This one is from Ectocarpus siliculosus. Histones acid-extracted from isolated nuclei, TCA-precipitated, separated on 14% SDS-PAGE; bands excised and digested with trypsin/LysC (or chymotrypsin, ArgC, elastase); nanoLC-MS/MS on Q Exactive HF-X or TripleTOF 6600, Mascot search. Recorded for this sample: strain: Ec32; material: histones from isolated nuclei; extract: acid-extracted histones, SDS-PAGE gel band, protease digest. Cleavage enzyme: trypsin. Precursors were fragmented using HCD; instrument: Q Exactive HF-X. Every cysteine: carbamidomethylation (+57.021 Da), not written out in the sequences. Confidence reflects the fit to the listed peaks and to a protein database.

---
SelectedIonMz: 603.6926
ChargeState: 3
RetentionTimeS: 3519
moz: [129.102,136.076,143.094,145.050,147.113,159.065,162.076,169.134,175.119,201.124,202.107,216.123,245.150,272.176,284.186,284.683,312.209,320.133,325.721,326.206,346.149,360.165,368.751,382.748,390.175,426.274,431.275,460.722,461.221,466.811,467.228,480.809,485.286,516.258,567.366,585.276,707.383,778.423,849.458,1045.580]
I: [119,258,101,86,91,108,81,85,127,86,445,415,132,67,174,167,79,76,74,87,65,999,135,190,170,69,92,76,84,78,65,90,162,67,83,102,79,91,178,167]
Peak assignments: 382.748 -> b(7)++, 849.458 -> y(8), 1045.580 -> y(10), 175.119 -> y(1), 431.275 -> b(8)++, 778.423 -> y(7), 480.809 -> b(9)++, 326.206 -> b(6)++, 707.383 -> y(6)
What it could be: {"RRPGALLPVAAFQIGSR": "90%"}
Modifications: none
Elemental formula: C81H137N27O20
Calculated mass: 1808.0533 Da
Intensity explained: 19%
Protein match: Uncharacterized Protein (Esi_0271_0039, D8LJU3)
Taxon: Ectocarpus siliculosus
Order not fixed by the main ion series: R1-L6, F12-S16